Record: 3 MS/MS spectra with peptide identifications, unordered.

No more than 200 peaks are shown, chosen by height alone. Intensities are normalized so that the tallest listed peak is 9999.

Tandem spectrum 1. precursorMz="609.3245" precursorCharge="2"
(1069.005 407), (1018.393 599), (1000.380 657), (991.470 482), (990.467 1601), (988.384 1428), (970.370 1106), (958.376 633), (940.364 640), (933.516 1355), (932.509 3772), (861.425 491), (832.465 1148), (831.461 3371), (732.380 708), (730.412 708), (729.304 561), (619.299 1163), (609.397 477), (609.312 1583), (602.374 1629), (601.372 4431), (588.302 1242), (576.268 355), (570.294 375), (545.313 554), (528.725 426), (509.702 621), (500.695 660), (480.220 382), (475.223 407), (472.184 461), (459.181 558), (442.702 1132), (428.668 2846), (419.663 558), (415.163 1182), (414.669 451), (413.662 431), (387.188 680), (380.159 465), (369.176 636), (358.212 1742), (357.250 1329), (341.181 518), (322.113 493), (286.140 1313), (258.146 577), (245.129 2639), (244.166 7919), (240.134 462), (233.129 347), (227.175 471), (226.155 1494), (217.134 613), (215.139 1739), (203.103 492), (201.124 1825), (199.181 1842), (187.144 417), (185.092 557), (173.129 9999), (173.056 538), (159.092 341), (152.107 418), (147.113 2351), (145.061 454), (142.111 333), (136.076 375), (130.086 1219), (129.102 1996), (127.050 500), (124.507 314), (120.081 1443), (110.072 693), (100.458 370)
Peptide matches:
* GDLTTEPFLPK [99%]
Molecular formula: C56H88N12O18
Protein: UDP-galactose translocator (Slc35a2, Q9R0M8)
Neutral mass: 1216.634 Da
What each peak is: 120.081 is F immonium | 129.102 is y1-H2O | 130.086 is y1-NH3 | 145.061 is a2 | 147.113 is y1 | 173.056 is b2 | 226.155 is y2-H2O | 244.166 is y2 | 258.146 is a3 | 286.140 is b3 | 357.250 is y3 | 358.212 is int. PFL | 369.176 is b4-H2O | 387.188 is b4 | 475.223 is int. TEPF | 601.372 is y5 | 602.374 is y5 isotope | 730.412 is y6 | 831.461 is y7 | 832.465 is y7 isotope | 932.509 is y8 | 933.516 is y8 isotope

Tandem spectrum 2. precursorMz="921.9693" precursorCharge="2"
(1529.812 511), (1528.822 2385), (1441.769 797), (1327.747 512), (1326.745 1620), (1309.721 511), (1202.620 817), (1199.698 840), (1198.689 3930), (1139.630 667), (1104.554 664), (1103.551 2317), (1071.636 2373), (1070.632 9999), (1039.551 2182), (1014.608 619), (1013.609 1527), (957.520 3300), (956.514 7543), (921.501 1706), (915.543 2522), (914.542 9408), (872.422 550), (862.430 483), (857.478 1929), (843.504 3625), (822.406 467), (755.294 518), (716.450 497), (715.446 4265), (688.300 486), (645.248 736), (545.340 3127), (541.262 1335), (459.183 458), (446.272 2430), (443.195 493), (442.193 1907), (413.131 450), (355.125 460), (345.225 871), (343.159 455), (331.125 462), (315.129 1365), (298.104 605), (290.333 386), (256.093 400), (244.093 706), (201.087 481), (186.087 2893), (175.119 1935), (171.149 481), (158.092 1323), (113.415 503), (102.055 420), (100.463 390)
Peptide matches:
* NAESDQQGVAQGIVTGIR [99%]
Molecular formula: C75H127N25O29
Protein: Hippocampus abundant transcript-like protein 1 (Mfsd14b, Q8CIA9)
Neutral mass: 1841.924 Da
What each peak is: 102.055 is E immonium | 158.092 is a2 | 175.119 is y1 | 186.087 is b2 | 201.087 is int. AE | 244.093 is int. DQ | 298.104 is b3-NH3 | 315.129 is b3 | 331.125 is int. SDQ | 345.225 is y3 | 446.272 is y4 | 459.183 is int. SDQQ | 545.340 is y5 | 645.248 is b6 | 715.446 is y7 | 716.450 is y7 isotope | 755.294 is b7-H2O | 843.504 is y8 | 914.542 is y9 | 915.543 is y9 isotope | 1013.609 is y10 | 1014.608 is y10 isotope | 1070.632 is y11 | 1071.636 is y11 isotope | 1198.689 is y12 | 1199.698 is y12 isotope | 1309.721 is y13-NH3 | 1326.745 is y13 | 1327.747 is y13 isotope | 1441.769 is y14

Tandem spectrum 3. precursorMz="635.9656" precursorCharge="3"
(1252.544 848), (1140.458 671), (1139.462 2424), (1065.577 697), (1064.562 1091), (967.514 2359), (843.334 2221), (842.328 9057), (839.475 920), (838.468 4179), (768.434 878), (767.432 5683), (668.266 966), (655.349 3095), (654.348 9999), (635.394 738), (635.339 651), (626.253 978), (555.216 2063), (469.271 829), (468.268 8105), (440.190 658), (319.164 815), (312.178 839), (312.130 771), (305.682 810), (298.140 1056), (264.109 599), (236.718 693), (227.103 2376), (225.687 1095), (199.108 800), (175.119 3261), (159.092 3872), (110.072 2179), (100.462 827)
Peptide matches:
* SSHQDATDPEALWGVHR [99%]
Molecular formula: C81H120N26O28
Protein: Inverted formin-2 (Inf2, E9QLA5)
Neutral mass: 1904.875 Da
What each peak is: 110.072 is H immonium | 159.092 is W immonium | 175.119 is y1 | 199.108 is int. PE-CO | 227.103 is int. PE | 298.140 is int. PEA | 312.130 is b3 | 312.178 is y2 | 319.164 is y5-NH3++ | 440.190 is b4 | 468.268 is y4 | 469.271 is y4 isotope | 555.216 is b5 | 626.253 is b6 | 654.348 is y5 | 655.349 is y5 isotope | 767.432 is y6 | 768.434 is y6 isotope | 838.468 is y7 | 839.475 is y7 isotope | 842.328 is b8 | 843.334 is b8 isotope | 967.514 is y8 | 1064.562 is y9 | 1139.462 is b11 | 1140.458 is b11 isotope | 1252.544 is b12

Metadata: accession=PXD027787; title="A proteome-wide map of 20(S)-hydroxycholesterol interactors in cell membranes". The biological source of the sample is Mus musculus. A biotinylated, photoreactive chemoproteomics probe mimicking the osteogenic oxysterol 20(S)-hydroxycholesterol was used to map its protein interactors in membranes of living mouse fibroblasts. Probe pulldowns with competition by 20(S)-hydroxycholesterol and related sterols were quantified by TMT multiplexing or label-free analysis. Sample details: strain: NIH3T3; material: cell lysate; extract: biotinylated 20(S)-hydroxycholesterol probe pulldown. The protease here was trypsin. Fragmentation: HCD.